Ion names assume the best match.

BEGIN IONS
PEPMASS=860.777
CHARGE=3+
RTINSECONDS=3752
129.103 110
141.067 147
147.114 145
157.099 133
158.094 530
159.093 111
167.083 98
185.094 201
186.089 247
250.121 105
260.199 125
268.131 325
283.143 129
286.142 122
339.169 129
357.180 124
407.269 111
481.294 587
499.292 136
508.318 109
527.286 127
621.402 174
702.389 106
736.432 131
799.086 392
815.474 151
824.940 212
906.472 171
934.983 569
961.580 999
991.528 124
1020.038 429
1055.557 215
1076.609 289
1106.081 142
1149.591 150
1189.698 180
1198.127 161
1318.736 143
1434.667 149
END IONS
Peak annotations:
| m/z | ion |
|---|---|
| 147.114 | y1 +K |
| 260.199 | y2 +L |
| 407.269 | y3 +F |
| 508.318 | y4 +T |
| 621.402 | y5 +L |
| 736.432 | y6 +D |
| 961.580 | y8 +PK |
| 481.294 | y8++ |
| 1076.609 | y9 +D |
| 1189.698 | y10 +I |
| 1318.736 | y11 +E |
| 824.940 | y14++ +GSW |
| 906.472 | y15++ +Y |
| 934.983 | y16++ +G |
| 991.528 | y17++ +L |
| 1020.038 | y18++ +G |
| 1055.557 | y19++ +A |
| 1106.081 | y20++ +T |
| 1149.591 | y21++ +S |
| 1198.127 | y22++ +P |
| 799.086 | y22+++ |
| 186.089 | b2 +NA |
| 283.143 | b3 +P |
| 129.103 | y1-H2O |
| 158.094 | a2 |
| 157.099 | int. PS-CO |
| 167.083 | int. PS-H2O |
| 185.094 | int. PS |
| 268.131 | int. PST-H2O |
| 286.142 | int. PST |
| 357.180 | int. APST |
| 527.286 | int. PSTAGL |
| 702.389 | int. PKDLTF |
| 159.093 | imm W |
Candidate sequences:
#1 NAPSTAGLGYGSWEIDPKDLTFLK | very high, 99%
Modified residues: none; Calculated mass: 2579.2908 Da; Intensity explained: 91%; From protein: Tyrosine-protein kinase BTK (BTK, Q06187); Residues: 383-406; Species: Homo sapiens; Neutral mass: 2579.309 Da; Residues whose order the peaks leave open: N1-A2, G11-W13, P17-K18

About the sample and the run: Source species: Homo sapiens. Proteins were proteolysed with trypsin. The spectra were recorded with HCD fragmentation.